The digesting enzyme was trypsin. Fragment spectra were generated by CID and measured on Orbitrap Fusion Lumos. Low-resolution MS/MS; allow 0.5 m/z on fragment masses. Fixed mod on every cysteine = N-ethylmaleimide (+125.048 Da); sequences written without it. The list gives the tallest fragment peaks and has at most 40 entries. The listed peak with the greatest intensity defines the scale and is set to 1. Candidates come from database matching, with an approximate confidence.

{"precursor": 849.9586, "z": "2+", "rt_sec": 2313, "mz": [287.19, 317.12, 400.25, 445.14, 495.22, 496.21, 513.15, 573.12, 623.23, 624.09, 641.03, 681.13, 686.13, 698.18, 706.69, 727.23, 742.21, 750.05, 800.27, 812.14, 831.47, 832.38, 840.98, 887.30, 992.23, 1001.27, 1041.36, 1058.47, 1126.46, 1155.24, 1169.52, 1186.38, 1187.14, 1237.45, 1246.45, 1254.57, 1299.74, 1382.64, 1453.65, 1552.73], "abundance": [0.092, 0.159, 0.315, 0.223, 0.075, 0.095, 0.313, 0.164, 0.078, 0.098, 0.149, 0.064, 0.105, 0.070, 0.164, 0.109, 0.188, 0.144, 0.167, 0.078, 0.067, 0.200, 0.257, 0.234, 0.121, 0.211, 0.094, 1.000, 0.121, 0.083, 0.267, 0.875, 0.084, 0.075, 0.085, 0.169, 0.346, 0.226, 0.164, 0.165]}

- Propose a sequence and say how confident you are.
  - NTALIQGNSNLQGAAVK [99%]

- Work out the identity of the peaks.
    287.19 b3
  317.12 y3
  400.25 b4
  445.14 y5
  495.22 b5-H2O
  496.21 b5-NH3
  513.15 b5
  573.12 y6
  623.23 b6-H2O
  624.09 b6-NH3
  681.13 b7-NH3
  698.18 b7
  706.69 y14 2+
  742.21 y15 2+
  800.27 y8
  812.14 b8
  840.98 p-H2O 2+
  887.30 y9
  1041.36 y11-NH3
  1058.47 y11
  1126.46 b11
  1169.52 y12-NH3
  1186.38 y12
  1237.45 b12-NH3
  1254.57 b12
  1299.74 y13
  1382.64 b14
  1453.65 b15
  1552.73 b16

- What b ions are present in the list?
  b3, b4, b5, b7, b8, b11, b12, b14, b15 and b16.

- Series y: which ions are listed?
  y3, y5, y6, y8, y9, y11, y12, y13, y14 and y15.

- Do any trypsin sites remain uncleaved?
  The peptide contains none.

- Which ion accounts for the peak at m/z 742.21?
  At m/z 742.21 the ion is y15 2+, which denotes the last 15 residues (ALIQGNSNLQGAAVK), charge 2+.